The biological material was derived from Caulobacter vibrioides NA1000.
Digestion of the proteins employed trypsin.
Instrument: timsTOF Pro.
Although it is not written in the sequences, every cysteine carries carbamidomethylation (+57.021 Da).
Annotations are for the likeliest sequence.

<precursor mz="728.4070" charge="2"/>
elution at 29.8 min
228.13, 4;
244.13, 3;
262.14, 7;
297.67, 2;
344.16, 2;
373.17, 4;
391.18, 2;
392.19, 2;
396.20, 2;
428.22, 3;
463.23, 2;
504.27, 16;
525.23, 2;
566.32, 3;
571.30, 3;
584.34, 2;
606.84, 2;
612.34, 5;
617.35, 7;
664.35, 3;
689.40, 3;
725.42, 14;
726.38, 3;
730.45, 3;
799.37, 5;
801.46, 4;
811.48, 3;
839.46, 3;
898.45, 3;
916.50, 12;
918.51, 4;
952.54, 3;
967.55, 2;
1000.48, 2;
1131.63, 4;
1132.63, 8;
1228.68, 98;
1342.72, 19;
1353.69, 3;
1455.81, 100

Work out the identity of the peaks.
y2 262.14, y3 391.18, y4 504.27, y5 617.35, y6 730.45, y7 801.46, y8 916.50, y10 1131.63, y10^2 566.32, y11 1228.68, y12 1342.72, b2 228.13, b7 726.38, b8 839.46, b9 952.54, y3-H2O 373.17, prec 1455.81, int. PSKDAL 612.34

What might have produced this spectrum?
LNPSKDALIIEDK
P(correct): 99%

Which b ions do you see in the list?
b2, b7, b8 and b9.

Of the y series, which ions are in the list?
y2, y3, y4, y5, y6, y7, y8, y10, y11 and y12.

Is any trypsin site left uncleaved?
1, on the C-terminal side of K5.

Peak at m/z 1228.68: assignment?
The ion observed at m/z 1228.68 is y11. It represents the last 11 residues (PSKDALIIEDK), charge 1+.